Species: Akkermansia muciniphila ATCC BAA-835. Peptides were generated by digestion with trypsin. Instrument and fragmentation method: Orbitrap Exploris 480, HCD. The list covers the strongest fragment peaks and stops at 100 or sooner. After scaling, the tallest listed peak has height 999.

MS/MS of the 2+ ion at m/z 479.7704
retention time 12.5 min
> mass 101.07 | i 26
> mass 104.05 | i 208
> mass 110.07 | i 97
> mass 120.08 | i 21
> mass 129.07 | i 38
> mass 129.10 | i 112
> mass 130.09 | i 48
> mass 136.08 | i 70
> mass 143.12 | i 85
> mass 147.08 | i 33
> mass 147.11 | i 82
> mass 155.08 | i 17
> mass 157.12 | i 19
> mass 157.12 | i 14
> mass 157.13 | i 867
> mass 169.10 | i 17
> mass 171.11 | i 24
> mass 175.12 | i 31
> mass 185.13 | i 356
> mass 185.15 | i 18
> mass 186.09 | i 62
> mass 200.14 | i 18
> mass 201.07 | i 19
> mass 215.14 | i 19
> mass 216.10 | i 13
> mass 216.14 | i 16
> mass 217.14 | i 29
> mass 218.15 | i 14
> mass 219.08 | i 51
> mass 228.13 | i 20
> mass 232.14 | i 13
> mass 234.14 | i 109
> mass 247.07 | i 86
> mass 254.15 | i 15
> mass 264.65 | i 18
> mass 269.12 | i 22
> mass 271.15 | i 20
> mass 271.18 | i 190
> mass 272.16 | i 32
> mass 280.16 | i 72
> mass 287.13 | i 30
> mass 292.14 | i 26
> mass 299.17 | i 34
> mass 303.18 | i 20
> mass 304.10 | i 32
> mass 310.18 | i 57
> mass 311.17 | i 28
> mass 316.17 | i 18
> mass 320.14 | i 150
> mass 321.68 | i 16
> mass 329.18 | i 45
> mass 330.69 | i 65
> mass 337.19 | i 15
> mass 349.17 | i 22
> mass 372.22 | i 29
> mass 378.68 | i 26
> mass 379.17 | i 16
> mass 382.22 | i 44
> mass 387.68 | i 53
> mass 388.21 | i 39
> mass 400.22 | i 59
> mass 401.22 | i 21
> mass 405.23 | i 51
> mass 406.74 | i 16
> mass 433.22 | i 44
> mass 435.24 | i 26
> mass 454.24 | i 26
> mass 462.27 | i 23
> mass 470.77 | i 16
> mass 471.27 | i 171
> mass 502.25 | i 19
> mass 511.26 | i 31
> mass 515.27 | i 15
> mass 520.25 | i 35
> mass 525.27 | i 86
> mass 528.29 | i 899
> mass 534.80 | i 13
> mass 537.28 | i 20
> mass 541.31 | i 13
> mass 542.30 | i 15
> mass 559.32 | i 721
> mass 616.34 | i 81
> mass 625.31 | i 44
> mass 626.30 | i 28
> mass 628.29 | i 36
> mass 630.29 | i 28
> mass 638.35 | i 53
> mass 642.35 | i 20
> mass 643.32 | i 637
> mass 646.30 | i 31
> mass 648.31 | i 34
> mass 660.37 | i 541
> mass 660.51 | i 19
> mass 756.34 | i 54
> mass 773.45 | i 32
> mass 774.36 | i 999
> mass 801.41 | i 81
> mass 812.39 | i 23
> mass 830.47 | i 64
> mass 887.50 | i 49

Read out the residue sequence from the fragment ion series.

From precursor m/z 479.7704 and charge 2+, the neutral mass comes to 957.526 Da.

y-ion series, C-terminus onward, starting at 19.018 (water plus a proton):
y1 175.12: +156.10 = R
y 462.27: +287.15 = a gap that fits M + R (order open)
y 559.32: +97.05 = P
y 660.37: +101.05 = T
y 773.45: +113.08 = L/I
y 830.47: +57.02 = G
y 887.50: +57.03 = G
Whole peptide (MH+) minus the last y ion: 71.03 = A

The b-ion series, read from the N-terminus, with a start of 1.007 (one proton):
b 129.07: +128.06 = a gap that fits Q, or A + G (order open)
b 186.09: +57.02 = G
b 299.17: +113.08 = L/I
b 400.22: +101.05 = T

These steps get as far as AGGLTP<287.15>R, leaving the gaps open. I and L are not distinguished.

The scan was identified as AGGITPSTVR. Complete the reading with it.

STV weighs 287.148, for the gap of 287.15.
Whole peptide: calculated 957.524 Da, measured 957.526.

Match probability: 0.99
Annotated peaks:
a2	101.07
b2	129.07
y1	175.12
b3	186.09
int(GGI)	228.13
int(GIT-H2O)	254.15
a4	271.18
int(GIT)	272.16
y5^2	280.16
b4	299.17
y6-H2O^2	321.68
int(GGIT)	329.18
y6^2	330.69
a5	372.22
b5	400.22
y8-H2O^2	406.74
y9-H2O^2	435.24
y4	462.27
prec-H2O^2	470.77
y5-H2O	541.31
y5-NH3	542.30
y5	559.32
y6-H2O	642.35
y6	660.37
y7	773.45
y8	830.47
y9	887.50